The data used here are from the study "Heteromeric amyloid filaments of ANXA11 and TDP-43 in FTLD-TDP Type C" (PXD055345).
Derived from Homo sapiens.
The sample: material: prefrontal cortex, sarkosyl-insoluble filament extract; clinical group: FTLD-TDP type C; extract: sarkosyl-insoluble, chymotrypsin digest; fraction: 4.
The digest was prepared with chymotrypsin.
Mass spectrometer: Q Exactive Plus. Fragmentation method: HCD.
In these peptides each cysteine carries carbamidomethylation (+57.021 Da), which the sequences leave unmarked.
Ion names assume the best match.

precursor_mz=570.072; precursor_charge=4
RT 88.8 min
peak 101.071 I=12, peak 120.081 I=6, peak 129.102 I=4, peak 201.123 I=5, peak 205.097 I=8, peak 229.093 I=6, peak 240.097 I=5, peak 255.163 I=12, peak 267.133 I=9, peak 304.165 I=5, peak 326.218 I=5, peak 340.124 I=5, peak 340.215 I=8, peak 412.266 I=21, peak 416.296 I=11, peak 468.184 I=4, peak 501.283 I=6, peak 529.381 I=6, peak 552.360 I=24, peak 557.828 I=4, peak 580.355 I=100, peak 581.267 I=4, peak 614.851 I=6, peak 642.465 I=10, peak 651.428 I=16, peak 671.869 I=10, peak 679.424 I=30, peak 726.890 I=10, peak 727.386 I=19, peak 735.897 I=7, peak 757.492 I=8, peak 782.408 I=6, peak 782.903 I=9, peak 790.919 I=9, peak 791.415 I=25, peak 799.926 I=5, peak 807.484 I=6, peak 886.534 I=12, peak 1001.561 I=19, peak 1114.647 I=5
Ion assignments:
mz,ion
416.296,y3 +RKL
529.381,y4 +I
642.465,y5 +L
757.492,y6 +D
886.534,y7 +E
1001.561,y8 +D
501.283,y8++
1114.647,y9 +L
557.828,y9++
614.851,y10++ +N
671.869,y11++ +N
735.897,y12++ +Q
799.926,y13++ +Q
412.266,b4
255.163,b5++ +P
580.355,b6 +A
679.424,b7 +V
340.215,b7++
807.484,b8 +Q
726.890,y12-H2O++
727.386,y12-NH3++
790.919,y13-H2O++
791.415,y13-NH3++
552.360,a6
651.428,a7
229.093,internal-NN
101.071,Q immonium
Best hit: ARALPAVQQNNLDEDLIRKL, 0.99
Mods: none; Share of listed intensity explained: 84%; Bonds covered: 14 of 19; Protein match: Ubiquitin-like modifier-activating enzyme 1 (UBA1, P22314); Precursor neutral mass: 2276.259 Da; Order not fixed by the main ion series: A1-L4, R18-L20